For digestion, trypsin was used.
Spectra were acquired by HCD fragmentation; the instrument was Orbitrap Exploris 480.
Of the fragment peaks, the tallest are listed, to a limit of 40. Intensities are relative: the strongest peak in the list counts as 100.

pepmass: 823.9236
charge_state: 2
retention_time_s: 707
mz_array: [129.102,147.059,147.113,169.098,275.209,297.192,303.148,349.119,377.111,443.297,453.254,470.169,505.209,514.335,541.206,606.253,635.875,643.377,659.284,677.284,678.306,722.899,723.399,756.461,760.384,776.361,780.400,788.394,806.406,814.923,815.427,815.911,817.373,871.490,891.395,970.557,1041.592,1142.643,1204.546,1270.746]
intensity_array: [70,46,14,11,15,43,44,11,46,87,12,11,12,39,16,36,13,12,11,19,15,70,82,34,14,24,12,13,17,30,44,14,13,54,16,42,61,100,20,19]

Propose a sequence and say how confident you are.
SDC[+71.0371]KTAVDLEAPAKK
How sure: 90%

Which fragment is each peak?
129.102 = y1-H2O+ | 147.113 = y1+ | 169.098 = int AP | 275.209 = y2+ | 297.192 = int PAK | 303.148 = int C[+71.0371]K | 349.119 = a3+ | 377.111 = b3+ | 443.297 = y4+ | 505.209 = b4+ | 514.335 = y5+ | 606.253 = b5+ | 635.875 = y12++ | 643.377 = y6+ | 659.284 = b6-H2O+ | 677.284 = b6+ | 678.306 = b13-NH3++ | 722.899 = y13++ | 723.399 = y13++ isotope | 756.461 = y7+ | 776.361 = b7+ | 780.400 = y14++ | 814.923 = precursor-H2O++ | 815.427 = precursor-H2O++ isotope | 871.490 = y8+ | 891.395 = b8+ | 970.557 = y9+ | 1041.592 = y10+ | 1142.643 = y11+ | 1204.546 = b11+ | 1270.746 = y12+

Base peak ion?
Ion: y11+. m/z: 1142.643. Corresponds to the last 11 residues (TAVDLEAPAKK), charge 1+.

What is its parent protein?
Molecular chaperone DnaK (CXU09_00410, A0AAP8NNC5), residues 27 to 41 (other genes whose proteins hold it: 1).

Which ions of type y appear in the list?
y1, y2, y4, y5, y6, y7, y8, y9, y10, y11, y12, y13 and y14.

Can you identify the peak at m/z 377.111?
Peak at m/z 377.111, assigned b3+: the first 3 residues (SDC), charge 1+.